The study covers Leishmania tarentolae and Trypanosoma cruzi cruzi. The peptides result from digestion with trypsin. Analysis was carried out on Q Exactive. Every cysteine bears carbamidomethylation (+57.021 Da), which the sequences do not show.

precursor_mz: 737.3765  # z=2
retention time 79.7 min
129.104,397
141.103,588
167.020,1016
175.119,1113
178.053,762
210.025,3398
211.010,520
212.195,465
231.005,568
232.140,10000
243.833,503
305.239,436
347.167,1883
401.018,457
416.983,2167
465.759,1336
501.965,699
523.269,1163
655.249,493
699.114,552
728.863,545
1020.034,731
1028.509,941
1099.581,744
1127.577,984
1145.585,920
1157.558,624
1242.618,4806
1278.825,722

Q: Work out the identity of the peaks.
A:
* 175.119 = y1
* 232.140 = y2
* 347.167 = y3
* 465.759 = y8²⁺
* 523.269 = y9²⁺
* 1028.509 = b8
* 1127.577 = b9
* 1242.618 = b10
* 1157.558 = y10-NH3
* 1099.581 = a9
* 728.863 = prec-NH3²⁺

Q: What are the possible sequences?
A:
1. LWEDRNTLVN(deam)GR: firm

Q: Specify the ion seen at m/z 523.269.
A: It is y9²⁺ at m/z 523.269: the last 9 residues (DRNTLVNGR), charge 2+.